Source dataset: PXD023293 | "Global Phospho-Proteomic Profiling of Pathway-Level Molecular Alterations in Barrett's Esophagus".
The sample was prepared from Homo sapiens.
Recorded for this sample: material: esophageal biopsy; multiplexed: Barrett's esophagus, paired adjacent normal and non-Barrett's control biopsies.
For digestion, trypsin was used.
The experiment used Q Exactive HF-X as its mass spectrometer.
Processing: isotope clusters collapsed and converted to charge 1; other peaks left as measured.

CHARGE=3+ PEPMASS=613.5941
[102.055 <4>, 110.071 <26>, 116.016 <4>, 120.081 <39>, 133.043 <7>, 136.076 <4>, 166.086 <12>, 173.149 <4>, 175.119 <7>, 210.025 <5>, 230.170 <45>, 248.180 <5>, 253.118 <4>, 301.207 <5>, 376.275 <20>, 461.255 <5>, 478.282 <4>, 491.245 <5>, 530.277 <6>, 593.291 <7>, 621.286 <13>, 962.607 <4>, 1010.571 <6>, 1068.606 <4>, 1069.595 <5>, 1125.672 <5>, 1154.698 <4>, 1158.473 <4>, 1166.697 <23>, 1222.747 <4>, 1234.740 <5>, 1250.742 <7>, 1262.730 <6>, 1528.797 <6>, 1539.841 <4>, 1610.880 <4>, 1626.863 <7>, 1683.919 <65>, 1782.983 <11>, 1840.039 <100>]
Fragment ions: {"102.06": "immonium E", "110.07": "immonium H", "120.08": "immonium F", "133.04": "immonium C(cam)", "136.08": "immonium Y", "166.09": "y1", "230.17": "whole tag", "253.12": "y2", "461.26": "b3", "593.29": "a4", "621.29": "b4", "1158.47": "b8"}
Assignment: [TMT6plex]-GSSC[Carbamidomethyl]FEC[Carbamidomethyl]THYQSF, 80%
Precursor neutral mass: 1837.760 Da